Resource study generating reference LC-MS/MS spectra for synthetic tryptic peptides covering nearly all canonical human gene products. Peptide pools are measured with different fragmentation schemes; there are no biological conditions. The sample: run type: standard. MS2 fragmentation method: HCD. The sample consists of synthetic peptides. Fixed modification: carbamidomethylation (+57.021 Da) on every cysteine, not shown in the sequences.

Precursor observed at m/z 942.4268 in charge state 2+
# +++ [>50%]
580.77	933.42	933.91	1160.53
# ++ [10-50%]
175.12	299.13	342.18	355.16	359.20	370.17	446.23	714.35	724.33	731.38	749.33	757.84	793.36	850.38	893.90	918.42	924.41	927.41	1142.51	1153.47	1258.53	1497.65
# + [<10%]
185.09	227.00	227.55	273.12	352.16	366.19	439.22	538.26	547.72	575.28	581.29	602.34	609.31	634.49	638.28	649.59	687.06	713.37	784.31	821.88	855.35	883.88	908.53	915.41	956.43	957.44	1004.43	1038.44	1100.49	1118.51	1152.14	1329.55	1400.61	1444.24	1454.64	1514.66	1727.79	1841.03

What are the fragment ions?
175.12 → y1
185.09 → b2
273.12 → internal SGGA
299.13 → b4
342.18 → y3-NH3
352.16 → b5-H2O
355.16 → internal PAAD
359.20 → y3
370.17 → b5
446.23 → y4
538.26 → b7
580.77 → y10²⁺
602.34 → y5
609.31 → b8
638.28 → y11²⁺
713.37 → y6-H2O
714.35 → y6-NH3
724.33 → b9
731.38 → y6
749.33 → y14-NH3²⁺
757.84 → y14²⁺
793.36 → y15²⁺
821.88 → y16²⁺
850.38 → y17²⁺
893.90 → y18²⁺
933.42 → parent-H2O²⁺
933.91 → parent-NH3²⁺
957.44 → y8-NH3
1038.44 → b12
1142.51 → y10-H2O
1153.47 → b13
1160.53 → y10
1258.53 → y11-NH3
1329.55 → y12-NH3
1400.61 → y13-NH3
1497.65 → y14-NH3
1514.66 → y14

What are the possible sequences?
1. PSGGAPAADGEQDERSPSR - high

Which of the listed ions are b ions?
b2, b4, b5, b7, b8, b9, b12 and b13.

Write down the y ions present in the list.
y1, y3, y4, y5, y6, y10, y11, y14, y15, y16, y17 and y18.

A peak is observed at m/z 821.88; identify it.
Assignment for m/z 821.88: y16²⁺, i.e. the last 16 residues (GAPAADGEQDERSPSR), charge 2+.

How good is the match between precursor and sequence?
From the calculated m/z, 942.4275, an error of -0.8 ppm follows.